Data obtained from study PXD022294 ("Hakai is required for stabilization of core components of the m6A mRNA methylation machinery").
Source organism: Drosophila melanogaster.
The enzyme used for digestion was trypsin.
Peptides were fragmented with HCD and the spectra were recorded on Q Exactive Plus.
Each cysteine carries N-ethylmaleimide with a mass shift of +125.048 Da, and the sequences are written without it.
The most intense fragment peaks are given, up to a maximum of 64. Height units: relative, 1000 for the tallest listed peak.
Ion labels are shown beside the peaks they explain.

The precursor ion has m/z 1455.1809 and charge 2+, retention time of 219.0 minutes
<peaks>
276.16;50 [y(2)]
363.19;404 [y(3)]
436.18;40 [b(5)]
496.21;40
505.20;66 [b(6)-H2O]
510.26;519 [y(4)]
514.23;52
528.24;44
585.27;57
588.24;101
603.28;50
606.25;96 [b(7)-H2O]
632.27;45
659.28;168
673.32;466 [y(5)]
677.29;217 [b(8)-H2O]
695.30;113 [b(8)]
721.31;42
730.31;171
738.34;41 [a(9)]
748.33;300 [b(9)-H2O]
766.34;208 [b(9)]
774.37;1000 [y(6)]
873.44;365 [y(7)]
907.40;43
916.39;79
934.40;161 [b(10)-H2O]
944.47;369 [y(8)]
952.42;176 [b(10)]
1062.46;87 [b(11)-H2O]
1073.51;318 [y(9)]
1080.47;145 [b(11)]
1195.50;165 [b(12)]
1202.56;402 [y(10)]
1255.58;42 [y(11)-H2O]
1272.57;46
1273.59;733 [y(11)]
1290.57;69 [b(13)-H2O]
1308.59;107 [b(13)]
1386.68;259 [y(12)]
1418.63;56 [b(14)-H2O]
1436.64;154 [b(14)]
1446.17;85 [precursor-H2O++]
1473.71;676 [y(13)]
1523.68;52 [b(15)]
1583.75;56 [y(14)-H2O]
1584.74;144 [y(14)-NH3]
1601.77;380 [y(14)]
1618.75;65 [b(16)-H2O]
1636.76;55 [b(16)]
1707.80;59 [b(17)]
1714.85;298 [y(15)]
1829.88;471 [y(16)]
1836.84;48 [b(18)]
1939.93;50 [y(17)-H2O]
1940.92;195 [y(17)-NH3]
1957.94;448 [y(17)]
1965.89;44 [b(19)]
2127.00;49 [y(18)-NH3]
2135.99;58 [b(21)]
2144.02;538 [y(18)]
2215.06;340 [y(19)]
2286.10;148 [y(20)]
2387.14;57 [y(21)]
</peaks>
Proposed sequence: YGSAGSTAAWQDLQSLAEEAVTYFSEK (98%)
Modifications: none | Intensity explained: 92% | Cleavages seen: 21 of 26 | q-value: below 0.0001 | Source protein: E3 SUMO-protein ligase RanBP2 (Nup358, A0A0B4K7J2) | Residues: 692-718 | Species: Drosophila melanogaster | Observed mass: 2908.347 Da